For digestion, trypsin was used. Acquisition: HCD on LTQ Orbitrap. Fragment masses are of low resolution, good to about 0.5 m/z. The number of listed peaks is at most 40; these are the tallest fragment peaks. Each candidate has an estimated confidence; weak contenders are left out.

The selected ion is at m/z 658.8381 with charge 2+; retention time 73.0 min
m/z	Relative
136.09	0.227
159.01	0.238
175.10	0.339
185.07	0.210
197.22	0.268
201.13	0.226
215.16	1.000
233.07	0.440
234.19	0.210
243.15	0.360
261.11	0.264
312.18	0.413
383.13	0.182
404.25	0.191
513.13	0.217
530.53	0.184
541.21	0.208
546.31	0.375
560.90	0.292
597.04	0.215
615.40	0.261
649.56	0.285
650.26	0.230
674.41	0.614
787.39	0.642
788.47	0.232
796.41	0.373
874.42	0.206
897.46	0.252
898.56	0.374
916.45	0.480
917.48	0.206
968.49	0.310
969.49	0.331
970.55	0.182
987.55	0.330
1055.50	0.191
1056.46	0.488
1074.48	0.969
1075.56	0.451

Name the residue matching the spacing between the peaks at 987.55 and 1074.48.
Difference 86.93, in line with serine (S) (residue mass 87.03).

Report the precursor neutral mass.
Mass (neutral) 1315.662 Da, computed as (m/z − 1.00728) × 2.

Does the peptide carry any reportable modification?
None.

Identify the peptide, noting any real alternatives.
ELSAEIQELER, near certain

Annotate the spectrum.
175.10 is y1; 215.16 is a2; 243.15 is b2; 312.18 is b3-H2O; 383.13 is b4-H2O; 546.31 is y4; 674.41 is y5; 787.39 is y6; 788.47 is y6 isotope; 916.45 is y7; 917.48 is y7 isotope; 987.55 is y8; 1074.48 is y9; 1075.56 is y9 isotope

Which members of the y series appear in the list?
y1, y4, y5, y6, y7, y8 and y9.

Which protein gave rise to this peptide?
Structural maintenance of chromosomes protein (smc2, B8A5K9), residues 276 to 286.